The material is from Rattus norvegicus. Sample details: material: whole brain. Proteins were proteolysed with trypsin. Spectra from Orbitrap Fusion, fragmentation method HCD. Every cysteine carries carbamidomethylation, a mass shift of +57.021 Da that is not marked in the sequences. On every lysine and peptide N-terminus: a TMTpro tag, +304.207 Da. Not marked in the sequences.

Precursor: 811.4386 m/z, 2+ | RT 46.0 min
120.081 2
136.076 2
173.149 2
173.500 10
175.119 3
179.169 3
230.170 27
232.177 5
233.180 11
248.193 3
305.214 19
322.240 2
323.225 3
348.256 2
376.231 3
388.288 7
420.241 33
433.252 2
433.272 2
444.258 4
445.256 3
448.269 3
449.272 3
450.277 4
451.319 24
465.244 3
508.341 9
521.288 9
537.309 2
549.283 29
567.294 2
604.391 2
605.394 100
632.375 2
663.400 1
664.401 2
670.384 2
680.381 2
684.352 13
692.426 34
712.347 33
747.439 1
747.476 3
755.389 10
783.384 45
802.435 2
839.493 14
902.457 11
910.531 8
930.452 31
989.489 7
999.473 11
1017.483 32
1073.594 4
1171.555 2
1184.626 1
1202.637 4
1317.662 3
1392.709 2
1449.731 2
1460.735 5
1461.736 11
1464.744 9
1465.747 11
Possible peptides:
- DEYAFSPGK (0.99)
Modified residues: only the fixed ones
Calculated mass: 1620.8645 Da
Share of listed intensity explained: 75%
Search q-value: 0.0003
Protein: DNA topoisomerase 2 (Top2b, A0A8I5Y7L4)
Protein positions: 1406-1414
Annotation:
| m/z | ion |
|---|---|
| 451.319 | y(1) |
| 508.341 | y(2) |
| 605.394 | y(3) |
| 692.426 | y(4) |
| 839.493 | y(5) |
| 910.531 | y(6) |
| 1073.594 | y(7) |
| 1202.637 | y(8) |
| 420.241 | b(1) |
| 549.283 | b(2) |
| 712.347 | b(3) |
| 783.384 | b(4) |
| 930.452 | b(5) |
| 1017.483 | b(6) |
| 1171.555 | b(8) |
| 1184.626 | y(8)-H2O |
| 999.473 | b(6)-H2O |
| 521.288 | a(2) |
| 684.352 | a(3) |
| 755.389 | a(4) |
| 902.457 | a(5) |
| 989.489 | a(6) |
| 802.435 | prec-H2O²⁺ |
| 120.081 | imm F |
| 136.076 | imm Y |
| 305.214 | tag ion |